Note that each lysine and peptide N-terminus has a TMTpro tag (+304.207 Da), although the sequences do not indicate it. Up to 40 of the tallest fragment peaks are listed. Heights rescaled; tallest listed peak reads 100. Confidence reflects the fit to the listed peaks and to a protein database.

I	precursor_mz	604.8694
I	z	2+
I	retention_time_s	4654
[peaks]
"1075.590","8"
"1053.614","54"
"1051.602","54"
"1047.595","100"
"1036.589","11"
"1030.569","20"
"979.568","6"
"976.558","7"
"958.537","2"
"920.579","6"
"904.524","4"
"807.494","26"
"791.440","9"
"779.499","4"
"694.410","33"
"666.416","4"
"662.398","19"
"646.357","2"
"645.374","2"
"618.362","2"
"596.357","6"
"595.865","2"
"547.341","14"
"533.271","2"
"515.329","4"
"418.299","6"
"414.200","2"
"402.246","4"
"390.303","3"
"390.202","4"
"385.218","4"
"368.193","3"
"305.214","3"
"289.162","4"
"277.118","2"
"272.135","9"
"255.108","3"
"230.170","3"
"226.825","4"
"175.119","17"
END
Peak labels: 175.12 y1, 289.16 y2, 402.25 y3, 515.33 y4, 662.40 y5, 791.44 y6, 418.30 b1, 547.34 b2, 694.41 b3, 807.49 b4, 920.58 b5, 272.14 y2-NH3, 385.22 y3-NH3, 645.37 y5-NH3, 390.30 a1, 666.42 a3, 779.50 a4, 595.87 prec-H2O++, 596.36 prec-NH3++, 390.20 int EFI, 305.21 whole tag
Peptide: LEFIINR (99%)
Elemental formula: C50[13C]7H94N12[15N]2O14; Theoretical neutral mass: 1207.7249 Da; Precursor mass error: -0.6 ppm

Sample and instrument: For digestion, trypsin was used. Spectra were acquired on Orbitrap Fusion Lumos.